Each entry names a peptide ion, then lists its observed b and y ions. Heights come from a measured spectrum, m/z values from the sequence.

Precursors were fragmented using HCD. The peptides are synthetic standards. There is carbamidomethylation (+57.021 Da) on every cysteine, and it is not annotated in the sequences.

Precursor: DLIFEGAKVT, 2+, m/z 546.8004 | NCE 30
(120.07, 35) = y1
(219.13, 5) = y2
(229.12, 100) = b2
(342.20, 32) = b3
(347.23, 14) = y3
(376.20, 4) = y7²⁺
(418.27, 4) = y4
(432.74, 3) = y8²⁺
(475.29, 28) = y5
(489.27, 4) = b4
(604.33, 34) = y6
(618.31, 3) = b5
(675.33, 2) = b6
(746.37, 8) = b7
(751.40, 69) = y7
(864.48, 17) = y8
(874.47, 2) = b8
(973.54, 9) = b9

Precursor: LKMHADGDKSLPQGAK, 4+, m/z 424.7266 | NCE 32
(147.11, 16) = y1
(218.15, 4) = y2
(242.19, 6) = b2
(250.65, 32) = y5²⁺
(255.65, 4) = b4²⁺
(275.17, 25) = y3
(291.17, 2) = b5²⁺
(307.19, 1) = y6²⁺
(348.68, 4) = b6²⁺
(361.85, 3) = b10³⁺
(373.23, 2) = b3
(399.54, 2) = b11³⁺
(403.23, 11) = y4
(414.75, 4) = y8²⁺
(431.89, 1) = b12³⁺
(434.70, 4) = b8²⁺
(441.89, 5) = y13³⁺
(485.57, 4) = y14³⁺
(498.75, 4) = b9²⁺
(500.28, 100) = y5
(500.77, 8) = y10²⁺
(510.29, 5) = b4
(528.27, 17) = y15³⁺
(542.27, 11) = b10²⁺
(558.29, 5) = y11²⁺
(581.32, 2) = b5
(593.81, 11) = y12²⁺
(598.81, 4) = b11²⁺
(613.37, 9) = y6
(662.34, 13) = y13²⁺
(696.35, 2) = b6
(700.40, 18) = y7
(727.86, 4) = y14²⁺
(828.49, 2) = y8
(868.40, 6) = b8
(996.49, 1) = b9
(1083.53, 1) = b10
(1115.57, 1) = y11
(1186.61, 2) = y12

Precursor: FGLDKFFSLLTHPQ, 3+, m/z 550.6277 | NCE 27
(147.08, 5) = y1
(205.10, 31) = b2
(244.13, 87) = y2
(298.16, 12) = y5²⁺
(318.18, 4) = b3
(354.71, 8) = y6²⁺
(381.19, 13) = y3
(398.22, 3) = y7²⁺
(428.22, 4) = b7²⁺
(433.21, 7) = b4
(471.74, 11) = b8²⁺
(482.24, 66) = y4
(528.28, 6) = b9²⁺
(545.29, 4) = y9²⁺
(561.30, 11) = b5
(584.82, 2) = b10²⁺
(595.32, 96) = y5
(609.34, 10) = y10²⁺
(635.35, 1) = b11²⁺
(666.85, 24) = y11²⁺
(703.88, 2) = b12²⁺
(708.40, 46) = y6
(723.39, 36) = y12²⁺
(751.90, 100) = y13²⁺
(752.40, 76) = b13²⁺
(795.44, 42) = y7
(855.44, 12) = b7
(942.47, 39) = b8
(1055.56, 18) = b9
(1089.57, 11) = y9
(1168.64, 1) = b10
(1269.69, 3) = b11

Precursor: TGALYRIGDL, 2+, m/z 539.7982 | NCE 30
(132.10, 10) = y1
(159.08, 62) = b2
(230.11, 72) = b3
(247.13, 7) = y2
(304.15, 3) = y3
(331.68, 1) = b6²⁺
(343.20, 8) = b4
(417.23, 5) = y4
(425.25, 6) = y7²⁺
(460.76, 2) = y8²⁺
(474.25, 3) = b9²⁺
(506.26, 1) = b5
(573.34, 22) = y5
(662.36, 10) = b6
(736.40, 100) = y6
(775.45, 6) = b7
(832.47, 6) = b8
(849.48, 57) = y7
(920.52, 33) = y8
(947.49, 8) = b9
(977.54, 22) = y9

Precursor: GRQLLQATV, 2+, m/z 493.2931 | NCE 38
(118.09, 30) = y1
(214.13, 12) = b2
(219.13, 58) = y2
(228.14, 2) = b4²⁺
(284.68, 7) = b5²⁺
(290.17, 1) = y3
(342.19, 27) = b3
(348.71, 3) = b6²⁺
(384.23, 2) = b7²⁺
(434.75, 2) = b8²⁺
(455.27, 70) = b4
(568.36, 100) = b5
(696.42, 99) = b6
(767.45, 41) = b7
(868.50, 5) = b8

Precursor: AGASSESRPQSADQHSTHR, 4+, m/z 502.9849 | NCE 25
(129.07, 14) = b2
(175.12, 4) = y1
(200.10, 12) = b3
(287.14, 4) = b4
(319.16, 3) = y5²⁺
(383.19, 8) = y6²⁺
(486.23, 3) = b10²⁺
(500.26, 4) = y4
(502.91, 44) = y13³⁺
(545.92, 14) = y14³⁺
(574.93, 60) = y15³⁺
(603.95, 100) = y16³⁺
(627.62, 34) = y17³⁺
(632.29, 5) = y11²⁺
(637.32, 4) = y5
(646.63, 58) = y18³⁺
(861.90, 3) = y15²⁺

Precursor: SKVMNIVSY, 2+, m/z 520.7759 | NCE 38
(182.08, 100) = y1
(216.13, 12) = b2
(269.11, 75) = y2
(280.65, 2) = b5²⁺
(315.20, 9) = b3
(446.24, 8) = b4
(560.29, 15) = b5
(673.37, 30) = b6
(772.44, 5) = b7
(859.47, 1) = b8

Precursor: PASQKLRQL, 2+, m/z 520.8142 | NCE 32
(132.10, 3) = y1
(169.10, 45) = b2
(256.13, 15) = b3
(260.16, 3) = y2
(329.22, 4) = y5²⁺
(384.19, 10) = b4
(391.24, 7) = b7²⁺
(393.25, 2) = y6²⁺
(416.26, 22) = y3
(436.77, 43) = y7²⁺
(455.27, 18) = b8²⁺
(472.29, 40) = y8²⁺
(529.35, 44) = y4
(625.37, 6) = b6
(657.44, 52) = y5
(781.47, 5) = b7
(785.50, 24) = y6
(872.53, 100) = y7
(943.57, 57) = y8

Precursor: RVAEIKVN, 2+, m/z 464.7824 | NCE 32
(133.06, 34) = y1
(232.13, 23) = y2
(327.21, 3) = b3
(360.22, 6) = y3
(398.76, 65) = b7²⁺
(456.26, 97) = b4
(473.31, 2) = y4
(569.34, 96) = b5
(697.44, 100) = b6
(796.50, 6) = b7

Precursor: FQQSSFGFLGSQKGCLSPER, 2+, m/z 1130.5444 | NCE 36
(175.12, 38) = y1
(276.13, 98) = b2
(401.21, 54) = y3
(404.19, 27) = b3
(488.25, 37) = y4
(491.22, 6) = b4
(601.33, 17) = y5
(609.80, 5) = y11²⁺
(761.36, 13) = y6
(768.39, 8) = y14²⁺
(818.38, 62) = y7
(946.48, 35) = y8
(1074.54, 16) = y9
(1161.57, 24) = y10
(1218.59, 100) = y11
(1331.67, 56) = y12
(1478.74, 21) = y13
(1535.76, 52) = y14
(1682.83, 16) = y15
(1769.86, 13) = y16
(1856.90, 14) = y17
(1984.95, 8) = y18

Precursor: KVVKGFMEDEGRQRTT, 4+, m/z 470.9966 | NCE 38
(120.07, 24) = y1
(221.11, 3) = y2
(228.17, 13) = b2
(240.14, 3) = y6³⁺
(327.24, 1) = b3
(359.70, 31) = y6²⁺
(377.21, 6) = y3
(424.22, 63) = y7²⁺
(481.74, 28) = y8²⁺
(505.27, 12) = y4
(518.92, 18) = y13³⁺
(546.26, 49) = y9²⁺
(551.94, 3) = y14³⁺
(611.78, 56) = y10²⁺
(685.31, 18) = y11²⁺
(713.82, 100) = y12²⁺
(777.87, 43) = y13²⁺
(827.40, 7) = y14²⁺
(847.44, 3) = y7

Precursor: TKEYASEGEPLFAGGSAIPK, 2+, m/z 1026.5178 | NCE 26
(230.15, 12) = b2
(244.17, 100) = y2
(357.25, 4) = y3
(359.19, 12) = b3
(522.26, 12) = b4
(593.29, 17) = b5
(629.36, 17) = y7
(680.33, 10) = b6
(700.40, 9) = y8
(809.37, 24) = b7
(812.88, 5) = b16²⁺
(847.47, 10) = y9
(848.40, 10) = b17²⁺
(866.39, 3) = b8
(904.94, 16) = b18²⁺
(995.43, 63) = b9
(1057.60, 69) = y11
(1205.57, 3) = b11
(1243.67, 30) = y13
(1352.64, 8) = b12
(1372.71, 5) = y14
(1423.67, 4) = b13
(1459.74, 20) = y15
(1530.78, 9) = y16
(1808.87, 12) = b18

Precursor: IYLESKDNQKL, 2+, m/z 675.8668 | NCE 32
(260.20, 16) = y2
(277.15, 100) = b2
(390.24, 13) = b3
(416.73, 5) = y7²⁺
(481.25, 7) = y8²⁺
(502.30, 9) = y4
(519.28, 4) = b4
(537.79, 39) = y9²⁺
(546.27, 3) = b9²⁺
(610.32, 8) = b10²⁺
(617.33, 12) = y5
(619.32, 47) = y10²⁺
(745.42, 9) = y6
(832.45, 42) = y7
(849.44, 7) = b7
(961.49, 56) = y8
(963.48, 3) = b8
(1074.58, 72) = y9
(1091.54, 6) = b9
(1237.64, 15) = y10